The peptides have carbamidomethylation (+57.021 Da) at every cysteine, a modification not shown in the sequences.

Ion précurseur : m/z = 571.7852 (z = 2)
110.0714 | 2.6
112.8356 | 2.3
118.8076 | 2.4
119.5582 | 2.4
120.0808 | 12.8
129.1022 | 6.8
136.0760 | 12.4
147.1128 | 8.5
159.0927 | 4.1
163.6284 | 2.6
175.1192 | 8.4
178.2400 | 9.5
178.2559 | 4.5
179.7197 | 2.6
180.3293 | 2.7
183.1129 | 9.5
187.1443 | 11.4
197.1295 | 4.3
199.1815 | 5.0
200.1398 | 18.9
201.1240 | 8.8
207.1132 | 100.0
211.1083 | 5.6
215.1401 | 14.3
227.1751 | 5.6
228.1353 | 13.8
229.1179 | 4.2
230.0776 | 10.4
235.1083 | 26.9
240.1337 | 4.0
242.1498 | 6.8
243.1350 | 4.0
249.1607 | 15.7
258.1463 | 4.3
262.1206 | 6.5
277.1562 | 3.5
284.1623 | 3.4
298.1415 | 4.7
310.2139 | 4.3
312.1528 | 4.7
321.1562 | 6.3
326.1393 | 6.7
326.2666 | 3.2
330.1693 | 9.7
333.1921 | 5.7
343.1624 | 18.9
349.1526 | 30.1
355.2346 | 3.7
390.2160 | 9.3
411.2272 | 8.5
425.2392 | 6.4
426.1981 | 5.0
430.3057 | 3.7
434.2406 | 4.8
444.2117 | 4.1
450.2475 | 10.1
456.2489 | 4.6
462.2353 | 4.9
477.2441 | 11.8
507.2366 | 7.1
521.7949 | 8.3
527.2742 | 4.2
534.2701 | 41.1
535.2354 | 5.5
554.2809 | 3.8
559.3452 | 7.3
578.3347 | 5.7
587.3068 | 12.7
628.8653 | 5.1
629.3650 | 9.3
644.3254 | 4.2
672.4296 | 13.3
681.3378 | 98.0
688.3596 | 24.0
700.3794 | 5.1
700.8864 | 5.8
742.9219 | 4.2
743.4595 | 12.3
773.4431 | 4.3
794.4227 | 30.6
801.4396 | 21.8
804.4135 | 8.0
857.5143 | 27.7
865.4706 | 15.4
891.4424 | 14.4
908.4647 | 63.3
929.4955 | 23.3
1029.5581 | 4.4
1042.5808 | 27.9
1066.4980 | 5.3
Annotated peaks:
120.0808  Imm-F
129.1022  y1-18
147.1128  y1
159.0927  Imm-W
200.1398  internal NI-28
207.1132  a2
228.1353  internal NI
235.1083  b2
262.1206  internal FN
321.1562  a3
333.1921  y2
349.1526  b3
390.2160  y3
434.2406  a4
462.2353  b4
477.2441  y4
534.2701  y5
681.3378  y6
794.4227  y7
891.4424  y8-17
908.4647  y8
Best candidate: SFNIFGSGWK (very strong, 99%)
PTMs: none | Chemical formula: C55H75N13O14 | Precursor mass error: +0.2 ppm | Explained intensity: 49% | Bond coverage: 8 of 9 | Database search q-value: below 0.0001 | From protein: V-type proton ATPase 116 kDa subunit a 2 (vha-5, G5EEK9) | Position in protein: 474-483 | Taxon: Caenorhabditis elegans

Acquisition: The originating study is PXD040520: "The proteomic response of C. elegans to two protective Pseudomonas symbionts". The sample was sourced from Caenorhabditis elegans. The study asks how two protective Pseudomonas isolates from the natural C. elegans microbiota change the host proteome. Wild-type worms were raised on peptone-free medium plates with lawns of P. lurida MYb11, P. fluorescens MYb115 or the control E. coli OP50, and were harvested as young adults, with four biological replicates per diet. Conditions of this sample: material: whole body; genotype: wild type; treatment: Escherichia coli OP50 (control); time: 12 h post L4 (young adult); medium: peptone-free medium plates. The enzyme used for digestion was trypsin. The instrument in this experiment was Orbitrap Fusion Lumos; ions were fragmented by HCD.